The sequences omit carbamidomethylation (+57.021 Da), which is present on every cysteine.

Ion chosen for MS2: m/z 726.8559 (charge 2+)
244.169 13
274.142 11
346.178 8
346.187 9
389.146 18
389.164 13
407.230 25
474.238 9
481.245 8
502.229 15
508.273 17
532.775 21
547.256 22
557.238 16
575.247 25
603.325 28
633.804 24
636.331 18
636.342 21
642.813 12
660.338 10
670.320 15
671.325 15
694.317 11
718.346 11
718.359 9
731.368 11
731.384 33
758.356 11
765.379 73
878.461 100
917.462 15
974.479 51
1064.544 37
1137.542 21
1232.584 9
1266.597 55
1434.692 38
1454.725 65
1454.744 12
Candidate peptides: {"SVSDWIEQTYPK": "99%"}
Modified residues: none
Elemental formula: C66H97N15O22
Calculated mass: 1451.6933 Da
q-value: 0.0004
From protein: Capsid and scaffold protein (A0A6M4B771)
Order not shown by the fragments: S1-V2, P11-K12
Identified fragments: 244.17 y2 | 274.14 b3 | 389.15 internal SDW | 389.16 b4 | 407.23 y3 | 502.23 internal SDWI | 508.27 y4 | 532.78 y8++ | 547.26 a5 | 557.24 b5-H2O | 575.25 b5 | 633.80 y10++ | 636.33 y5 | 670.32 b6-H2O | 718.35 p-NH3++ | 765.38 y6 | 878.46 y7 | 1064.54 y8 | 1266.60 y10

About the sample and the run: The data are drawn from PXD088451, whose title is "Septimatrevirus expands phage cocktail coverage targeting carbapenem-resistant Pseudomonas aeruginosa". The sample was digested using trypsin. The experiment used timsTOF HT as its mass spectrometer.